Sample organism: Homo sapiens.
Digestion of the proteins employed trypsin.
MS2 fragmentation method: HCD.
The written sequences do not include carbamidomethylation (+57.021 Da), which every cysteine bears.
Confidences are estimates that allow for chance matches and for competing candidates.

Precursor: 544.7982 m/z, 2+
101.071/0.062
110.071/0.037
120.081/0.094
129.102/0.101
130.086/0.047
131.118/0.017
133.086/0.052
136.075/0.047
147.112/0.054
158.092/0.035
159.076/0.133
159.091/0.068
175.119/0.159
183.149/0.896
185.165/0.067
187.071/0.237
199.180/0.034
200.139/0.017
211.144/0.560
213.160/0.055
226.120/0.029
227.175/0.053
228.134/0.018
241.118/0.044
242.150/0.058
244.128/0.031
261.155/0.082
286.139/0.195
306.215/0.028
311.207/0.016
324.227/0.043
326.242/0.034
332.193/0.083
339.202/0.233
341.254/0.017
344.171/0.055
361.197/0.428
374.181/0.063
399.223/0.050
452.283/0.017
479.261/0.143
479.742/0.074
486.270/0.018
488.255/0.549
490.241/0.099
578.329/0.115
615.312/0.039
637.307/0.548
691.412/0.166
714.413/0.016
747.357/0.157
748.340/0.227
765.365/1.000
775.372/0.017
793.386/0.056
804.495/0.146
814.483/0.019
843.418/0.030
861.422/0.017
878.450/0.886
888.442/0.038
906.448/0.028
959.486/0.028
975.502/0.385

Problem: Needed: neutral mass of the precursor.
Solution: 1087.582 Da = 2 × (m/z − 1.00728).

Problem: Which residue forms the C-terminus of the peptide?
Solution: That is arginine (R).

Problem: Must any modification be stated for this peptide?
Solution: No, none.

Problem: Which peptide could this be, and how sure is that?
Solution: LPLQFEWR, probability 0.99

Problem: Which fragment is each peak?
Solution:
- 175.119: y1
- 361.197: y2
- 490.241: y3
- 637.307: y4
- 765.365: y5
- 878.450: y6
- 975.502: y7
- 488.255: y7 2+
- 211.144: b2
- 324.227: b3
- 452.283: b4
- 158.092: y1-NH3
- 344.171: y2-NH3
- 747.357: y5-H2O
- 748.340: y5-NH3
- 374.181: y5-H2O 2+
- 861.422: y6-NH3
- 479.742: y7-NH3 2+
- 306.215: b3-H2O
- 183.149: a2
- 242.150: internal LQ
- 339.202: internal PLQ
- 486.270: internal PLQF
- 615.312: internal PLQFE
- 101.071: immonium Q
- 120.081: immonium F
- 159.091: immonium W